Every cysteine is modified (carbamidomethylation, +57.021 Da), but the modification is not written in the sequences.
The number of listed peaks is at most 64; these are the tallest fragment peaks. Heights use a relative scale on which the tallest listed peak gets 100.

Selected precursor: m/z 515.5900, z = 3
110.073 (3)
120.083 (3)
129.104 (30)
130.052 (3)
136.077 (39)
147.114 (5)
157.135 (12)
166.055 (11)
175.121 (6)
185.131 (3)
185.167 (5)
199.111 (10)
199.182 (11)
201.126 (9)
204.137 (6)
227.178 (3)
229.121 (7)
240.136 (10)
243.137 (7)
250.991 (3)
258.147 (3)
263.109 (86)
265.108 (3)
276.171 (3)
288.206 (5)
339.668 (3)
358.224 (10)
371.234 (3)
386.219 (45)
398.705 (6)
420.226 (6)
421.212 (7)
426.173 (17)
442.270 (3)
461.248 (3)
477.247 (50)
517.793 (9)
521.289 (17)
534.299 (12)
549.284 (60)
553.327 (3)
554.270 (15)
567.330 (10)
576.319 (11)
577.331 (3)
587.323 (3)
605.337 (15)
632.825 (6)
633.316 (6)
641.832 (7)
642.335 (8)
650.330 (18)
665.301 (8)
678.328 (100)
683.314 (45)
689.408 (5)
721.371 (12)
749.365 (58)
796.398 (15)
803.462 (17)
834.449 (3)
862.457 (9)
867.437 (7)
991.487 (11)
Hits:
1. RASAYEALEKYPM(ox) [very high]
PTMs: oxidation on M13
Theoretical neutral mass: 1543.7341 Da
Error: +9.1 ppm
Share of listed intensity explained: 74%
Protein match: Mitochondrial import receptor subunit TOM34 (TOMM34, Q15785)
Protein positions: 91-103
Measured neutral mass: 1543.748 Da
Explained peaks: 166.06 is y1; 263.11 is y2; 426.17 is y3; 554.27 is y4; 683.31 is y5; 796.40 is y6; 398.71 is y6++; 867.44 is y7; 386.22 is b4; 549.28 is b5; 678.33 is b6; 339.67 is b6++; 749.37 is b7; 862.46 is b8; 991.49 is b9; 641.83 is b11++; 199.11 is y2-CH4SO; 665.30 is y5-H2O; 632.83 is b11-H2O++; 633.32 is b11-NH3++; 358.22 is a4; 521.29 is a5; 650.33 is a6; 721.37 is a7; 157.14 is AL-CO internal; 185.13 is AL internal; 240.14 is EK-H2O internal; 243.14 is LE internal; 258.15 is EK internal; 371.23 is LEK internal; 421.21 is EKY internal; 442.27 is ALEK internal; 534.30 is LEKY internal; 136.08 is imm(Y); 642.34 is b11++ 13C

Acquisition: Sample origin: Homo sapiens. Fragmentation type: HCD.